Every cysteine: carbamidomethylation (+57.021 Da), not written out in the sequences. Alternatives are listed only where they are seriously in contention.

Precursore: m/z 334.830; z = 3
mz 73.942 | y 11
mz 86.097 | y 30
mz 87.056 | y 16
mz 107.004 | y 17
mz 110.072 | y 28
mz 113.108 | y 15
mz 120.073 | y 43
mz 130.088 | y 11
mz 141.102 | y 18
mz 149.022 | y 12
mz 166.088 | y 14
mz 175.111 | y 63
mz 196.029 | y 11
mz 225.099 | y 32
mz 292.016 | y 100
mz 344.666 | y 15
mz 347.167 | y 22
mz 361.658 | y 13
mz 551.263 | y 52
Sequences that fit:
- NLSHGFGDR (highly likely)
Molecular formula: C42H63N15O14
Theoretical neutral mass: 1001.4679 Da
Matched intensity: 31%
Bonds covered: 3 of 8
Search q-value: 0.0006
Taxon: Streptococcus pneumoniae
Stretches of unproven order: N1-S3, G5-F6, G7-R9
Fragment assignments: 551.26 = y(5), 86.10 = Imm-L/I, 110.07 = Imm-H, 347.17 = y(3), 87.06 = a(1), 344.67 = y(6)++

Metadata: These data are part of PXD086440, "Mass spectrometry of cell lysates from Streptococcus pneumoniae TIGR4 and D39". The study's record names Streptococcus pneumoniae TIGR4 and Streptococcus pneumoniae D39. Peptides were produced with trypsin as the protease. Instrument = Q Exactive HF.